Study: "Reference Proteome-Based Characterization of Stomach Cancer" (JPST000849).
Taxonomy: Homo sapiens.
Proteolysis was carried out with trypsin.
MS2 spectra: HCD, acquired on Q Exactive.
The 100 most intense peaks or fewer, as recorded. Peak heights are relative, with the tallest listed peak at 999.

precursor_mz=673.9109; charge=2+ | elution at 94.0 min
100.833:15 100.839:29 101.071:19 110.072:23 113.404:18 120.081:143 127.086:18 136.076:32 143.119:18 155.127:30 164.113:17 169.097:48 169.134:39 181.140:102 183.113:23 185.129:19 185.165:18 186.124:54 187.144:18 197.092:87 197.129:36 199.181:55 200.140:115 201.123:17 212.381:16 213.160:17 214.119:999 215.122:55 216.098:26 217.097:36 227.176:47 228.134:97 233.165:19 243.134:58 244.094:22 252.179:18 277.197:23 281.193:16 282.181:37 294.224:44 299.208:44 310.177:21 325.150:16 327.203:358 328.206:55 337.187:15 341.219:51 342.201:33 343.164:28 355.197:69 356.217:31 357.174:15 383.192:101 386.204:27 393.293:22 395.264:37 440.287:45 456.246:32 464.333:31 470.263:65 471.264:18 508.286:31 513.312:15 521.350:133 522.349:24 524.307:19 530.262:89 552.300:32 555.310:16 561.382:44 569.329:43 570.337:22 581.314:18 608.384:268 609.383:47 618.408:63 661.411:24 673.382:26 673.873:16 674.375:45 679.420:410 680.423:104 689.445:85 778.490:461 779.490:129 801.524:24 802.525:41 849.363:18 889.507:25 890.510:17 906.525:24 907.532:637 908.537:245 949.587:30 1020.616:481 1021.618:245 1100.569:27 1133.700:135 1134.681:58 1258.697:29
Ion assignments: 164.113 (y(1)-NH3) | 181.140 (y(1)) | 185.165 (int VL-CO) | 186.124 (a(2)) | 197.092 (b(2)-NH3) | 199.181 (int IL-CO) | 200.140 (int NI-CO) | 213.160 (int VL) | 214.119 (b(2)) | 215.122 (b(2) 13C) | 216.098 (int ASG) | 227.176 (int IL) | 228.134 (int NI) | 243.134 (int LE) | 277.197 (y(2)-NH3) | 294.224 (y(2)) | 299.208 (a(3)) | 310.177 (b(3)-NH3) | 327.203 (b(3)) | 328.206 (b(3) 13C) | 341.219 (int NIL) | 342.201 (int LEV) | 356.217 (int ILE) | 393.293 (y(3)) | 440.287 (b(4)) | 464.333 (y(4)) | 470.263 (int NILE) | 471.264 (int NILE 13C) | 521.350 (y(5)) | 522.349 (y(5) 13C) | 552.300 (b(5)-NH3) | 569.329 (b(5)) | 570.337 (b(5) 13C) | 608.384 (y(6)) | 609.383 (y(6) 13C) | 661.411 (y(7)-H2O) | 679.420 (y(7)) | 680.423 (y(7) 13C) | 778.490 (y(8)) | 779.490 (y(8) 13C) | 907.532 (y(9)) | 908.537 (y(9) 13C) | 1020.616 (y(10)) | 1021.618 (y(10) 13C) | 1133.700 (y(11))
What it could be:
1. VNILEVASGAVLR[Label:13C(6)] (high)
Modified residues: a heavy SILAC label on R13 | Chemical formula: C53[13C]6H105N17O18 | Precursor mass error: +3.5 ppm | Bond coverage: 11 of 12 | Species: Homo sapiens | Measured neutral mass: 1345.807 Da | Order taken from the database: V1-N2